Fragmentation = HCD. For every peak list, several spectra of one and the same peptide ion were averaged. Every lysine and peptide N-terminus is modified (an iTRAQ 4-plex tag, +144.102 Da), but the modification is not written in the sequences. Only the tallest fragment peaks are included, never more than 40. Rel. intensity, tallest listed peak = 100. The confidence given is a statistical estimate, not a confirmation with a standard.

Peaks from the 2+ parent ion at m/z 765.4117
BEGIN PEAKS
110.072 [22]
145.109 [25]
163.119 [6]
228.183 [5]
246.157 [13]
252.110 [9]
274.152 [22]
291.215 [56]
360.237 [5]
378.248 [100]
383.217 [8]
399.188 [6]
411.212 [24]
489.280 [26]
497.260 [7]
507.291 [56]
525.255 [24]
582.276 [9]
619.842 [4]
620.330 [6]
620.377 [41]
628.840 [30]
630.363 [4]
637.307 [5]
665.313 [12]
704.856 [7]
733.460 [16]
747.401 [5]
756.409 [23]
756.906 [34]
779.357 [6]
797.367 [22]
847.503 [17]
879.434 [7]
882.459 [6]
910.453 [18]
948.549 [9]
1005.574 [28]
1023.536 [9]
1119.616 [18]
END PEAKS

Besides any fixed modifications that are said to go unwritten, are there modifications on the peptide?
No, there is none to report.

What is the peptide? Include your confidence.
EHNGTNLIESK - 0.99

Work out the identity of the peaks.
110.072,imm. H
145.109,whole tag
246.157,a1
252.110,int(HN)
274.152,b1
291.215,y1
360.237,y2-H2O
378.248,y2
383.217,a2
399.188,b6++
411.212,b2
489.280,y3-H2O
497.260,a3
507.291,y3
525.255,b3
582.276,b4
620.377,y4
628.840,y10++
665.313,b5-H2O
733.460,y5
756.409,p-H2O++
756.906,p-NH3++
779.357,b6-H2O
797.367,b6
847.503,y6
882.459,a7
910.453,b7
948.549,y7
1005.574,y8
1023.536,b8
1119.616,y9

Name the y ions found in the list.
y1, y2, y3, y4, y5, y6, y7, y8, y9 and y10.